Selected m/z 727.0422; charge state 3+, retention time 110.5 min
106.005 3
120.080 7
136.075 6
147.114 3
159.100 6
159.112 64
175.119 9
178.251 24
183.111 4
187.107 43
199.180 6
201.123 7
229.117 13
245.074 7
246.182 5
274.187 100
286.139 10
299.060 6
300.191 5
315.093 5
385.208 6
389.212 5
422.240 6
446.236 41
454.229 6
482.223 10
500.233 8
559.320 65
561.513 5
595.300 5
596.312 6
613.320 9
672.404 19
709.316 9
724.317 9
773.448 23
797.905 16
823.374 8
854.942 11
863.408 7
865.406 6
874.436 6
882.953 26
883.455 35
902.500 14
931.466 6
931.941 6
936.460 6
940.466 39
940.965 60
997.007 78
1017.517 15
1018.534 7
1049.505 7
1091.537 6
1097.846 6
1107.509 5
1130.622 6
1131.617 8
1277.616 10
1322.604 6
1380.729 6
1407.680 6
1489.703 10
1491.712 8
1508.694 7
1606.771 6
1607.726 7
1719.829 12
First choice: SVIDGLDVLDLDETILGDVR + a sodium ion in place of a proton (+21.982 Da) (site open) [strong, 90%]
Precursor neutral mass: 2178.105 Da
Ions assigned: 175.119 y1 | 274.187 y2 | 389.212 y3 | 446.236 y4 | 559.320 y5 | 672.404 y6 | 773.448 y7 | 902.500 y8 | 1017.517 y9 | 1130.622 y10 | 797.905 y14++ | 882.953 y16++ | 940.466 y17++ | 997.007 y18++ | 187.107 b2 | 300.191 b3 | 1049.505 b10 | 1277.616 b12 | 874.436 y16-NH3++ | 931.466 y17-H2O++ | 931.941 y17-NH3++ | 454.229 b5-H2O | 1489.703 b14-H2O | 159.112 a2 | 201.123 internal ID-CO | 229.117 internal ID | 245.074 internal DE | 286.139 internal IDG | 385.208 internal VIDG | 883.455 y16++ isotope | 940.965 y17++ isotope | 1131.617 y10 isotope

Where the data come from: Yeast (Saccharomyces cerevisiae) strains expressing HA-tagged Tom40 or a Tom40-18 variant were compared with a pdr5-deletion strain carrying the empty p426-ADH vector, four replicates each. The design likely probes proteins associated with the mitochondrial outer membrane translocase Tom40. Sample conditions: organism: Saccharomyces cerevisiae. The digestion used trypsin. Fragmentation method: HCD.